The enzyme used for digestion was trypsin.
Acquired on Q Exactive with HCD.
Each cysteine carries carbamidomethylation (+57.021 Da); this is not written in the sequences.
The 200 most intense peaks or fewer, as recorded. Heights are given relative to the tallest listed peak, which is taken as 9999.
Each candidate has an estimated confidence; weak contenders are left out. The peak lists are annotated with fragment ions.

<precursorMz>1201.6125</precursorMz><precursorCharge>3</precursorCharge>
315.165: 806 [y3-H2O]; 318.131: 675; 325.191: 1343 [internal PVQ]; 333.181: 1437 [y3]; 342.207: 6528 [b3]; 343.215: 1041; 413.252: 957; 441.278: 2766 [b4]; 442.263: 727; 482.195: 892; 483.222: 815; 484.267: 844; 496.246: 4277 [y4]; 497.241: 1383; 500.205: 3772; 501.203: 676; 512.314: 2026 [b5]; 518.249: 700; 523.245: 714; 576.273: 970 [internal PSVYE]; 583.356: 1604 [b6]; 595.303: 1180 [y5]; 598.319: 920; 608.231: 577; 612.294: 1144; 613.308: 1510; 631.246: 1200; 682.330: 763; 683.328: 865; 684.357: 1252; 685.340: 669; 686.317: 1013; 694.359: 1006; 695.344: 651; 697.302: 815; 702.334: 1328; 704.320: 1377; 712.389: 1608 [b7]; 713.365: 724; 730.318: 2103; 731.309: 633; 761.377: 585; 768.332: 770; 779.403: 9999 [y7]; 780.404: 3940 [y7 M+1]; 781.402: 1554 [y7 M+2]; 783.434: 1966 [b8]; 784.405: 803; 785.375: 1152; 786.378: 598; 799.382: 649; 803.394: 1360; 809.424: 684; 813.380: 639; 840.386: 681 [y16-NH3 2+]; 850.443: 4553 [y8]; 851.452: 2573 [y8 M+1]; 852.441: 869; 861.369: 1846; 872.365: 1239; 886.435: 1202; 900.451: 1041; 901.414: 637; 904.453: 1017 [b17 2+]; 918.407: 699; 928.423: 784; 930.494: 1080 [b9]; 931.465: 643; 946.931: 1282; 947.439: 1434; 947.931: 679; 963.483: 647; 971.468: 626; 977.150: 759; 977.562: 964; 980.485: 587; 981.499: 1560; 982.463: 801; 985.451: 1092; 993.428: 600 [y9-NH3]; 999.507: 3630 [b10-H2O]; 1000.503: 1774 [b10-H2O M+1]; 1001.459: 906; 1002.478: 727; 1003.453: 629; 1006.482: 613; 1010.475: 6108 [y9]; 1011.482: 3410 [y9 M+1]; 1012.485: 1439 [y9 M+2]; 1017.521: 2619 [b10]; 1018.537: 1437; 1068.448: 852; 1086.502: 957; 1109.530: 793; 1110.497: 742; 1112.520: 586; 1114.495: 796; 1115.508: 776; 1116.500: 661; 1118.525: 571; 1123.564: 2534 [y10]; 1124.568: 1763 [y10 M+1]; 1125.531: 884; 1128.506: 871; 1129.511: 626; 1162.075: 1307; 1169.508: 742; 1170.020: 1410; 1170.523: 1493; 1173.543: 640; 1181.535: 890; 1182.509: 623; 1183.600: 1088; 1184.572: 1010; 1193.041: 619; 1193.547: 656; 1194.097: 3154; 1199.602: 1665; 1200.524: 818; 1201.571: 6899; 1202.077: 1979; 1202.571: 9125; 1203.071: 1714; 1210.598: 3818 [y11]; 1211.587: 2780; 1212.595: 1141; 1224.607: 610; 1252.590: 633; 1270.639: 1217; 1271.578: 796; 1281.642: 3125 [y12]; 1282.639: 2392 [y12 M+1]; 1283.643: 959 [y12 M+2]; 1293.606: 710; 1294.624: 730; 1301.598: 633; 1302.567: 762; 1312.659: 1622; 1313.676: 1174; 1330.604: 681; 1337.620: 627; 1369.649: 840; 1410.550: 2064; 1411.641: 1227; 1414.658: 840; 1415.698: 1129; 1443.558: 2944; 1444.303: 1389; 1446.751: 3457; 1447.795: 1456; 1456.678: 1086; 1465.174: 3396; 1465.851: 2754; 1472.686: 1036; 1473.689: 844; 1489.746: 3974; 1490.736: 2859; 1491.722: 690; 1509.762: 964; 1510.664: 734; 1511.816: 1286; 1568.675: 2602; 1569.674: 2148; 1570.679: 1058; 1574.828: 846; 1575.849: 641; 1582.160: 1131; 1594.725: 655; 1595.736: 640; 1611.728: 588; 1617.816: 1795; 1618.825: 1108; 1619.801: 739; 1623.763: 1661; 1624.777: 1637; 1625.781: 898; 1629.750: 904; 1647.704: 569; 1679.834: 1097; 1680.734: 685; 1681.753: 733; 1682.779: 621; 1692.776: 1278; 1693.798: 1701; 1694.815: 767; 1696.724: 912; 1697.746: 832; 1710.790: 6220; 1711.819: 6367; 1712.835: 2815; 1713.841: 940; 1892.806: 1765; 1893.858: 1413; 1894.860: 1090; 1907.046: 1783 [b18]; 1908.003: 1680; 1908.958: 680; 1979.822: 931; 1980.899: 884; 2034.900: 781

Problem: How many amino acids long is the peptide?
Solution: 34 amino acid residues.

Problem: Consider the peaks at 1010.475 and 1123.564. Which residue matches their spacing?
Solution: The step is 113.089; leucine or isoleucine (L/I) has residue mass 113.084 and matches it.

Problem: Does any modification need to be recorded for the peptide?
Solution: The answer is no.

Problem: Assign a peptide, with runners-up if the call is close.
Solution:
1. DLLVAAEAFSELNHLSPVQGTEASLCAPSVYEGK (confident, 99%)

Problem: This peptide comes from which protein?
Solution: Protein ELYS (AHCTF1, Q8WYP5), residues 1387 to 1420.